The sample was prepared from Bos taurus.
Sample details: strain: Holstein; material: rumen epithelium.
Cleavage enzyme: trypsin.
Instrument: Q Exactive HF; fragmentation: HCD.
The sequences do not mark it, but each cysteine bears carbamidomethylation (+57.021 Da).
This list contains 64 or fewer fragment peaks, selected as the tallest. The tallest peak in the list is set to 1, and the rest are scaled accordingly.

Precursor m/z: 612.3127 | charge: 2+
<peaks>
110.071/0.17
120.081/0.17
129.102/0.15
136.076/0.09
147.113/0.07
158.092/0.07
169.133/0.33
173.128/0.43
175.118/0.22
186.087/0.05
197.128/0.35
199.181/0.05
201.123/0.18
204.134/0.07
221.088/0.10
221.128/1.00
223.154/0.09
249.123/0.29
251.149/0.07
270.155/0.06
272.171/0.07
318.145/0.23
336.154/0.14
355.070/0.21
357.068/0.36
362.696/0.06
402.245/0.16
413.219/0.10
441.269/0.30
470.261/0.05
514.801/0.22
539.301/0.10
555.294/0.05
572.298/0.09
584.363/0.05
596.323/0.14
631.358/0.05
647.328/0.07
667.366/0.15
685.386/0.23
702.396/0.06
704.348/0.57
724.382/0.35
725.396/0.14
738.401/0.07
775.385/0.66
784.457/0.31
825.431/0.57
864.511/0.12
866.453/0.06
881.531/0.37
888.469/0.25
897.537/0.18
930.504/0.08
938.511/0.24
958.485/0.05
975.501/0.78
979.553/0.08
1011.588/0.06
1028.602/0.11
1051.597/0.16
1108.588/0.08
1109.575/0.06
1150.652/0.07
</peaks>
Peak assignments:
175.118  y1 +R
402.245  y3 +NI
647.328  y5 +NM
704.348  y6 +G
775.385  y7 +A
888.469  y8 +L
975.501  y9 +S
249.123  b2 +TF
336.154  b3 +S
158.092  y1-17
318.145  b3-18
221.128  a2
120.081  imm F
Call: TFSLAGNMNIR (99%)
PTMs: none
Formula: C52H86N16O16S
Theoretical neutral mass: 1222.6128 Da
Error: -1.6 ppm
Explained intensity: 37%
Backbone bonds with an ion: 7 of 10
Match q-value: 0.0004
Source protein: Alpha-2-macroglobulin like 1 (A2ML1, F1MB32)
Protein's organism: Bos taurus
Neutral mass: 1222.611 Da
Cleavage: one end was not made by the enzyme
Order not shown by the fragments: T1-F2, N7-M8, N9-I10